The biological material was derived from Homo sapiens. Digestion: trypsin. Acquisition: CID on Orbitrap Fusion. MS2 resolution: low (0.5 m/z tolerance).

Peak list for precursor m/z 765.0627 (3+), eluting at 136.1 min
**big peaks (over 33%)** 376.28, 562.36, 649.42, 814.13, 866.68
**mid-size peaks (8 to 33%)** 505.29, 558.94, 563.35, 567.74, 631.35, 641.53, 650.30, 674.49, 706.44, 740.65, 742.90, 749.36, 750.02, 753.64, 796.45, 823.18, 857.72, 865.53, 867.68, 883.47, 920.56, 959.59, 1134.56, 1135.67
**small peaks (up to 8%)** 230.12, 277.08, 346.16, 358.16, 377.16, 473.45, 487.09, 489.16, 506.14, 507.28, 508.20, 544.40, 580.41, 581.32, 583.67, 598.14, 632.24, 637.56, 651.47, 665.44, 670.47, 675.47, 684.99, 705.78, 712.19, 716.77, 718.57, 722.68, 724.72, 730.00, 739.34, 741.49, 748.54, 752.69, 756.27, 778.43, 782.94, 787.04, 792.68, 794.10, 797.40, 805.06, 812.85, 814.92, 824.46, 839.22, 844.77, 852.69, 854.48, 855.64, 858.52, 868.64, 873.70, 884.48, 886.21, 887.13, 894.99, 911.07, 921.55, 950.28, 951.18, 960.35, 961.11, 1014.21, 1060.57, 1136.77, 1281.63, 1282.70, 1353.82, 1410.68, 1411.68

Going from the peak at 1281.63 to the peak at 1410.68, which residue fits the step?
Subtraction gives 129.05, which matches the residue mass of glutamate (E) (129.04).

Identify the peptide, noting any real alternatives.
1. (+229.16)-QPSQSYTLFESFSGEK(+229.16) (confidence 99%)

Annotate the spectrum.
y1	376.28
y2	505.29
y3	562.36
y4	649.42
y5	796.45
y6	883.47
y8(2+)	580.41
b1	358.16
b4	670.47
b6	920.56
b8	1134.56
b8(2+)	567.74
b9	1281.63
b9(2+)	641.53
b10	1410.68
b11(2+)	749.36
b12(2+)	823.18
b13(2+)	866.68
b14(2+)	894.99
y4-H2O	631.35
y5-H2O	778.43
y6-H2O	865.53
b8-H2O(2+)	558.94
b11-H2O(2+)	740.65
b12-H2O(2+)	814.13
b13-H2O(2+)	857.72
b15(2+) or y15-H2O(2+)	959.59
y1 M+1	377.16
y2 M+1	506.14
y3 M+1	563.35
y4-H2O M+1	632.24
y4 M+1	650.30
y5 M+1	797.40
y6 M+1	884.48
b6 M+1	921.55
b8 M+1	1135.67
b9 M+1	1282.70

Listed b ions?
b1, b4, b6, b8, b9, b10, b11, b12, b13 and b14.

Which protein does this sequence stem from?
Oncostatin-M-specific receptor subunit beta (OSMR, Q99650), residues 270 to 285.

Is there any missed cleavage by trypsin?
Zero.